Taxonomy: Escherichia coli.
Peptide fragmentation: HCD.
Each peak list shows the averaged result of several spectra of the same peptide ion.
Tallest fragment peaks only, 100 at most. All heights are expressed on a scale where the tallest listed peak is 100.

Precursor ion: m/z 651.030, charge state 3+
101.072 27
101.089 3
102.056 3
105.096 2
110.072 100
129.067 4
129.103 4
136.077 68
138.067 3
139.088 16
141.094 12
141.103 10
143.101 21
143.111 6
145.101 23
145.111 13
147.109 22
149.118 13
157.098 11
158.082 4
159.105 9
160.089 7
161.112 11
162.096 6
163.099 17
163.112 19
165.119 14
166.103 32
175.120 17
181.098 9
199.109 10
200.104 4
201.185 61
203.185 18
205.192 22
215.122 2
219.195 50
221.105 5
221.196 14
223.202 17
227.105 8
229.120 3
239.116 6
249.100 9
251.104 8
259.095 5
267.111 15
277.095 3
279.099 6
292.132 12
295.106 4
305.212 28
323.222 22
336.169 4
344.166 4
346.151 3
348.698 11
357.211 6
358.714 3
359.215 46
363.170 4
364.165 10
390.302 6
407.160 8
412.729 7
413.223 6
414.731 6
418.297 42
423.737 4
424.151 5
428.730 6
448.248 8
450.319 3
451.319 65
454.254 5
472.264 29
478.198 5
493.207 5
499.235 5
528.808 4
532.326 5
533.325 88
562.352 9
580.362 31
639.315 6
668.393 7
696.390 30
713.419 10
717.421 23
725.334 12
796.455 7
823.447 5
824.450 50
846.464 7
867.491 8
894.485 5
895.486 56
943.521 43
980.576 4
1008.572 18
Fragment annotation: y1 451.319, y2 580.362, y3 717.421, y3(2+) 359.215, y4 846.464, y4(2+) 423.737, y5 943.521, y5(2+) 472.264, y6(2+) 528.808, b1 418.297, b2 533.325, b3 696.390, b4 824.450, b5 895.486, b6 1008.572, y2-18 562.352, y4-18(2+) 414.731, a1 390.302, a3 668.393, a4 796.455, a5 867.491, a6 980.576, internal PE-28 199.109, internal QA 200.104, internal PE 227.105, internal EH-28 239.116, internal EH-18 249.100, internal DY-28 251.104, internal EH 267.111, internal DY 279.099, internal YQ 292.132, internal PEH-18 346.151, internal YQA 363.170, internal PEH 364.165, internal DYQ 407.160, internal DYQA 478.198, internal PEHE 493.207, imm(Q) 101.072, imm(E) 102.056, imm(H) 110.072, imm(Y) 136.077, intact tag 305.212
Sequence: (itraq8)-IDYQALPEHEK(itraq8) [99%]
PTMs: an iTRAQ 8-plex tag on the N-terminus and an iTRAQ 8-plex tag on K11 | Share of listed intensity explained: 59% | Bonds covered: 10 of 10 | From protein: Ribonucleoside-diphosphate reductase 1 subunit beta (nrdB, P69924) | Order not shown by the fragments: none